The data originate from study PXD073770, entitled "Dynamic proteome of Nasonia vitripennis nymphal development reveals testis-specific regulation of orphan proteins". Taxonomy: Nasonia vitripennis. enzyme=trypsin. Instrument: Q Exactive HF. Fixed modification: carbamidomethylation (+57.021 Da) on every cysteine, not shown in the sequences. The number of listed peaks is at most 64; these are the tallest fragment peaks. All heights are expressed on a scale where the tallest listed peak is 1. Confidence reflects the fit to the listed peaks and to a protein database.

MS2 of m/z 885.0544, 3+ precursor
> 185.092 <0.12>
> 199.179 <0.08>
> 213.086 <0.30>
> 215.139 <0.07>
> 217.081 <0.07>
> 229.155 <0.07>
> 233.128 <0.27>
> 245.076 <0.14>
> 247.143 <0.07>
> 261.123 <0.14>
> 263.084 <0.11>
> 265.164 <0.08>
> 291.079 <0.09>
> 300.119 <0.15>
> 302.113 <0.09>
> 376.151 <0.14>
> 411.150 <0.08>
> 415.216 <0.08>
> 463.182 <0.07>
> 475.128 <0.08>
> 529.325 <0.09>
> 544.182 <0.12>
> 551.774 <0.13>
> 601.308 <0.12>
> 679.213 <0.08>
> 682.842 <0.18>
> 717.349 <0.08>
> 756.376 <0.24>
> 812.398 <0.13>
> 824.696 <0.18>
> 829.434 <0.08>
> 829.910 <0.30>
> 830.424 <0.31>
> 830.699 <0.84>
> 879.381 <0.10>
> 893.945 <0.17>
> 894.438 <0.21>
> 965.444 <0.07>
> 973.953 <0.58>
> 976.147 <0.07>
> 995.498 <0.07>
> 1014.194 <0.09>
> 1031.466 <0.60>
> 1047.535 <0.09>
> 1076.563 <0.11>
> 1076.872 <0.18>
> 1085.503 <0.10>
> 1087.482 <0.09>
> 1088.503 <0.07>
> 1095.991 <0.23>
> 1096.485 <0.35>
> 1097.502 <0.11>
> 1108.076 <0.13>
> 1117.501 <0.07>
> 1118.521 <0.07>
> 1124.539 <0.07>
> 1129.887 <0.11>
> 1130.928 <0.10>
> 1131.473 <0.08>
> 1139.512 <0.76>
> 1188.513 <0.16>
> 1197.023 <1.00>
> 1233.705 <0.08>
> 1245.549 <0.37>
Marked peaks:
185.092 int. PD-28
213.086 int. PD
217.081 int. SE
233.128 a2
245.076 int. ED
261.123 b2
265.164 y4^2
300.119 int. PDS
376.151 b3
415.216 y7^2
463.182 b4
529.325 y4
551.774 y9^2
601.308 y10^2
682.842 y11^2
756.376 y12^2
812.398 y7-17
829.434 y7
829.910 y13^2
830.699 y20^3
879.381 prec-17^3
893.945 y14^2
894.438 y14^2 13C
965.444 y15-17^2
973.953 y15^2
1031.466 y16^2
1085.503 y9-17
1087.482 y17-17^2
1095.991 y17^2
1096.485 y17^2 13C
1139.512 y18^2
1188.513 y19-17^2
1197.023 y19^2
1245.549 y20^2
Candidate sequences:
1. YPDSEDCQFFYVCINGETPRR: high
Modifications: only the fixed ones | Theoretical neutral mass: 2652.1373 Da | Share of listed intensity explained: 74% | Order not shown by the fragments: C13-I14, N15-E17, T18-R21